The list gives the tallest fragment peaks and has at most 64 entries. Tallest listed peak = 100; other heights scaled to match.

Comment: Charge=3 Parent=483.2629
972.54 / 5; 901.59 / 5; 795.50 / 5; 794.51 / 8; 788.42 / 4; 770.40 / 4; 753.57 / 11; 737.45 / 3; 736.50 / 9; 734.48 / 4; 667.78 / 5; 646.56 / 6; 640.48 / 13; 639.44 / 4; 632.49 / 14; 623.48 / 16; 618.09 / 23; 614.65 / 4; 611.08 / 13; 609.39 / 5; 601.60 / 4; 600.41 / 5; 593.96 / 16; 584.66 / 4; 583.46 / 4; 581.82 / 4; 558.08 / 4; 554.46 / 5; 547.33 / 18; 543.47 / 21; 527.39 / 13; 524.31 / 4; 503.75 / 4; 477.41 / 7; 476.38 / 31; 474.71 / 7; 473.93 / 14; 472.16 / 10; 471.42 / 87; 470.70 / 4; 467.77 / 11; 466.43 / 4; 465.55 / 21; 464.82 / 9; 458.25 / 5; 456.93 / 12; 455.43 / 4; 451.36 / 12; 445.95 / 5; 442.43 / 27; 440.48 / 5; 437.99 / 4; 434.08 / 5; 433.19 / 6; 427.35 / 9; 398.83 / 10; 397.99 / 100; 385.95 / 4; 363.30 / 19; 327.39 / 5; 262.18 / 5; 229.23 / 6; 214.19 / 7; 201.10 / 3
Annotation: 476.38 -> y4 | 442.43 -> b9-H2O++ | 543.47 -> b11++ | 363.30 -> y3 | 547.33 -> y5 | 623.48 -> y12-H2O++ | 593.96 -> b12++ | 632.49 -> y12++ | 451.36 -> b9++ or y9-H2O++ | 477.41 -> y4 isotope | 262.18 -> y2 | 972.54 -> b10 | 600.41 -> b6 | 788.42 -> b8
Candidate: ALTDQASTLALTSR
Probability correct: 99%
Error: -0.7 ppm
Intensity explained: 28%
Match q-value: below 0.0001
Measured neutral mass: 1446.767 Da
Stretches of unproven order: A1-L2, T3-A6, S7-T8, S13-R14

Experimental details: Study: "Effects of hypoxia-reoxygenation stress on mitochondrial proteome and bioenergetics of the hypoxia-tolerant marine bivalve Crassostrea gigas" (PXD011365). Derived from Magallana gigas. The sample: material: gill mitochondria; extract: phosphoprotein-enriched mitochondrial proteins. The protease here was trypsin. Low-resolution MS/MS; allow 0.5 m/z on fragment masses.